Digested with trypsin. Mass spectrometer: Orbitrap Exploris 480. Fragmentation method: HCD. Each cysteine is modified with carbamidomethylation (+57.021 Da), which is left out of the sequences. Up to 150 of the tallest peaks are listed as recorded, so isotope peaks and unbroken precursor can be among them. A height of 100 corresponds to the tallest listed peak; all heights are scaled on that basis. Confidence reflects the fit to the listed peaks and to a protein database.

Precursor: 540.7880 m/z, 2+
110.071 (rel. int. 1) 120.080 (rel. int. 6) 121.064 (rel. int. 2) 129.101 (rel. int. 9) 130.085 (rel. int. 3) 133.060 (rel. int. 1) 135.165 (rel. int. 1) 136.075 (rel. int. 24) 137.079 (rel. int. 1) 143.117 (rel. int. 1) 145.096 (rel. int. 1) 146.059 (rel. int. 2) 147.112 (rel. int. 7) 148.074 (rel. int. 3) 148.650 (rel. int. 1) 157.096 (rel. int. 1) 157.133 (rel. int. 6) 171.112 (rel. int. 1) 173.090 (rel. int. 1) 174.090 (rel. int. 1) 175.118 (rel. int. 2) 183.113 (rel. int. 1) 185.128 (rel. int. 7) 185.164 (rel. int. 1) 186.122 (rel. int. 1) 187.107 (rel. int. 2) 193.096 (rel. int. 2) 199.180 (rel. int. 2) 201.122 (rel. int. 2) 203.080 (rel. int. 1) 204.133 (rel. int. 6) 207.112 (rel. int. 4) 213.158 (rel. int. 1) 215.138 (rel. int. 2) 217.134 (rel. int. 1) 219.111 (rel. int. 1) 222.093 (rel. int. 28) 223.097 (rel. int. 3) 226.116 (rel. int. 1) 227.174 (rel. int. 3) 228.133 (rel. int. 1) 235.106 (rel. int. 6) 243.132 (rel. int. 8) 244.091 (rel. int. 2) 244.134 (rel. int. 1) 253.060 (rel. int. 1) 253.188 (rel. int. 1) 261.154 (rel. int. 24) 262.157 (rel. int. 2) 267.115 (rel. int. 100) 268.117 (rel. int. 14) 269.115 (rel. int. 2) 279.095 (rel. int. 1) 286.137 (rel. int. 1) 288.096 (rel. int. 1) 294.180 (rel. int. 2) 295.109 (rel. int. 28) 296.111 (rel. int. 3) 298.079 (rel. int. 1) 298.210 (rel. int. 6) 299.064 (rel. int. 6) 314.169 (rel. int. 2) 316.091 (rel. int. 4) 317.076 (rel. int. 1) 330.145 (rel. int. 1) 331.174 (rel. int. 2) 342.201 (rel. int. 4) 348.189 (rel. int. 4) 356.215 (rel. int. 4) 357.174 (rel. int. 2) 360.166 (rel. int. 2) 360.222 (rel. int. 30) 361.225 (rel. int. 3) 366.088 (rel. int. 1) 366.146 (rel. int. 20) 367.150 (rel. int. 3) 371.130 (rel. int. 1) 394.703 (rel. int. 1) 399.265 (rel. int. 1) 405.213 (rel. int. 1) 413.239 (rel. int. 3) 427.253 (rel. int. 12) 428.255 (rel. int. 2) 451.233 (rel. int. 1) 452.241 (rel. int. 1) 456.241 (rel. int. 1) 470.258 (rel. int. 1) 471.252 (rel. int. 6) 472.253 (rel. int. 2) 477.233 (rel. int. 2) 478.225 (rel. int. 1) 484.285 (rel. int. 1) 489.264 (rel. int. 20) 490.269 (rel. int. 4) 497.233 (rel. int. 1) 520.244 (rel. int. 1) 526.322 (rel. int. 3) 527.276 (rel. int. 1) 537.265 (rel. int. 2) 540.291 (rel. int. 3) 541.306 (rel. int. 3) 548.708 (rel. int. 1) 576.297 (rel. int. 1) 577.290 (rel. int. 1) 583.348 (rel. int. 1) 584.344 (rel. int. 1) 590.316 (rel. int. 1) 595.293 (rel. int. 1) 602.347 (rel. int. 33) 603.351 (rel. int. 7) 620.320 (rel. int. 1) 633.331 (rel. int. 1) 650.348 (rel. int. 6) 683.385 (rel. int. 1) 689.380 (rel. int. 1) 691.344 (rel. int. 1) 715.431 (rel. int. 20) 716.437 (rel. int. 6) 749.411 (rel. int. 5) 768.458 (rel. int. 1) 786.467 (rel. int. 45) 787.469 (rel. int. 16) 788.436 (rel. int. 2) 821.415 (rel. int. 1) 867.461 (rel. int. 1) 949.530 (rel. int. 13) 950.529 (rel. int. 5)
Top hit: MYAIIEVGGK (99%)
Modifications: none
Elemental formula: C49H81N11O14S
Calculated mass: 1079.5685 Da
Precursor error: -6.5 ppm
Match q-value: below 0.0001
Annotation: y1-18 at 129.10, y1-17 at 130.09, Y immonium at 136.08, Y immonium isotope at 137.08, y1 at 147.11, internal VG at 157.10, internal AI-28 at 157.13, internal AI at 185.13, y2-18 at 186.12, y2-17 at 187.11, internal II-28 at 199.18, y2 at 204.13, internal YA-28 at 207.11, internal IE-28 at 215.14, internal II at 227.17, internal YA at 235.11, internal IE at 243.13, internal IE isotope at 244.13, y3 at 261.15, y3 isotope at 262.16, a2 at 267.12, a2 isotope at 268.12, internal EVG at 286.14, b2 at 295.11, b2 isotope at 296.11, internal AII at 298.21, internal IEV at 342.20, internal YAI at 348.19, internal IIE at 356.22, y4 at 360.22, y4 isotope at 361.23, b3 at 366.15, b3 isotope at 367.15, internal AIIE at 427.25, internal AIIE isotope at 428.26, y5-18 at 471.25, y5-18 isotope at 472.25, y5 at 489.26, y5 isotope at 490.27, y6 at 602.35, y6 isotope at 603.35, y7 at 715.43, y7 isotope at 716.44, y8-18 at 768.46, y8 at 786.47, y8 isotope at 787.47, y9 at 949.53, y9 isotope at 950.53